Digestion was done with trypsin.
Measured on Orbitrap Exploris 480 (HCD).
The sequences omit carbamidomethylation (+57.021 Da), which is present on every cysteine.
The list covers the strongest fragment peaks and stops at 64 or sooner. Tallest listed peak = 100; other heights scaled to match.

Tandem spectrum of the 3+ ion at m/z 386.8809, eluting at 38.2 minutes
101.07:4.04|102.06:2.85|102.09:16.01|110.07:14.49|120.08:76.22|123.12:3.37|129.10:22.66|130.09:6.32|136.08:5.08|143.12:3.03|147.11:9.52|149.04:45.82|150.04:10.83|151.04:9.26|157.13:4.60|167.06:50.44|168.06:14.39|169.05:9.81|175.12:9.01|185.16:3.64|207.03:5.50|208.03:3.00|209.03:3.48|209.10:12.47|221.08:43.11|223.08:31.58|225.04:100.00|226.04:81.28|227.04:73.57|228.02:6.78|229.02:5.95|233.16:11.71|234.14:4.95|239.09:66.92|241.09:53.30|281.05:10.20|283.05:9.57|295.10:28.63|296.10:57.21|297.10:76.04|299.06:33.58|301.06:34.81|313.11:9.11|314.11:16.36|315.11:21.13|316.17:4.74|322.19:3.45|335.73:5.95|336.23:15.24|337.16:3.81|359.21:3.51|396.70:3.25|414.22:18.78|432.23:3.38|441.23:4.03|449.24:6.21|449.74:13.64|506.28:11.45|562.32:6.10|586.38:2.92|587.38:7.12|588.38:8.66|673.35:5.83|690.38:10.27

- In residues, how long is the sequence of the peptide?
  10 residues long.

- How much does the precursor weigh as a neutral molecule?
  A neutral mass of 1157.621 Da follows from (m/z − 1.00728) × 3.

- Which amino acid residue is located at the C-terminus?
  Lysine (K).

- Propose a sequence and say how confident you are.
  1) FLAHQISQSK (0.99)

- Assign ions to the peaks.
  147.11: y1, 234.14: y2, 449.24: y4, 562.32: y5, 690.38: y6, 414.22: y7^2, 449.74: y8^2, 506.28: y9^2, 129.10: y1-H2O, 130.09: y1-NH3, 673.35: y6-NH3, 441.23: y8-NH3^2, 233.16: a2, 101.07: imm(Q), 110.07: imm(H), 120.08: imm(F)

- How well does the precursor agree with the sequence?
  The error is +1.3 ppm, given a calculated m/z of 386.8804.

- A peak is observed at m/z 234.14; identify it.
  m/z 234.14: y2, the last 2 residues (SK), charge 1+.